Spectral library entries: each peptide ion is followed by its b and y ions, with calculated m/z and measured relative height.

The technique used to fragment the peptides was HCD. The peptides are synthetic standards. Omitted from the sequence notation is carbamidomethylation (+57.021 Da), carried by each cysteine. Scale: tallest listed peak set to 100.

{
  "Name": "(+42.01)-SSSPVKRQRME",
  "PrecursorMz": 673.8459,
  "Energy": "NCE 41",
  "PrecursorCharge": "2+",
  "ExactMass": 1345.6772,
  "msms": [[148.06, 12, "y1"], [217.08, 7, "b2"], [279.10, 8, "y2"], [304.11, 13, "b3"], [360.18, 2, "y5++"], [401.17, 6, "b4"], [424.23, 12, "y6++"], [435.20, 11, "y3"], [522.29, 29, "y8++"], [534.80, 38, "b9++"], [563.26, 23, "y4"], [565.81, 10, "y9++"], [600.32, 17, "b10++"], [609.32, 100, "y10++"], [719.36, 3, "y5"], [784.43, 8, "b7"], [847.46, 3, "y6"], [912.49, 9, "b8"], [946.53, 2, "y7"], [1043.58, 7, "y8"]]
}

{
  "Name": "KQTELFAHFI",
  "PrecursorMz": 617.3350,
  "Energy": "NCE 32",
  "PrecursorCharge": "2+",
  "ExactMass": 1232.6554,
  "msms": [[132.10, 3, "y1"], [257.16, 14, "b2"], [279.17, 40, "y2"], [358.21, 5, "b3"], [409.72, 1, "b7++"], [416.23, 55, "y3"], [478.25, 92, "b8++"], [487.27, 25, "y4"], [551.79, 21, "b9++"], [553.29, 1, "y9++"], [600.34, 13, "b5"], [634.33, 20, "y5"], [747.42, 26, "y6"], [818.44, 100, "b7"], [876.46, 9, "y7"], [955.50, 32, "b8"], [977.51, 44, "y8"], [1105.57, 15, "y9"]]
}

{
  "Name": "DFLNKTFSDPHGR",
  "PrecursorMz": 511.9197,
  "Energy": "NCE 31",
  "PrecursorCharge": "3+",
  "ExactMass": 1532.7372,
  "msms": [[175.12, 8, "y1"], [185.10, 13, "y3++"], [232.14, 12, "y2"], [233.63, 100, "y4++"], [263.10, 22, "b2"], [291.14, 2, "y5++"], [334.66, 3, "y6++"], [369.20, 25, "y3"], [376.19, 4, "b3"], [408.19, 2, "y7++"], [458.72, 2, "y8++"], [466.25, 49, "y4"], [490.23, 1, "b4"], [522.76, 9, "y9++"], [579.79, 10, "y10++"], [581.28, 5, "y5"], [618.32, 2, "b5"], [636.33, 14, "y11++"], [668.31, 13, "y6"], [719.37, 5, "b6"], [815.38, 11, "y7"], [866.44, 1, "b7"], [916.43, 14, "y8"], [953.47, 2, "b8"], [1044.52, 2, "y9"], [1068.50, 9, "b9"]]
}

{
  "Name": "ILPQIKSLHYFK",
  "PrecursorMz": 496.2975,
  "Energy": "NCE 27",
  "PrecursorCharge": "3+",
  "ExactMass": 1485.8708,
  "msms": [[147.11, 5, "y1"], [227.18, 11, "b2"], [294.18, 4, "y2"], [324.23, 1, "b3"], [457.24, 2, "y3"], [518.30, 2, "y8++"], [582.33, 3, "y9++"], [594.30, 1, "y4"], [630.86, 100, "y10++"], [687.40, 6, "y11++"], [794.42, 3, "y6"], [922.51, 3, "y7"], [1035.60, 4, "y8"]]
}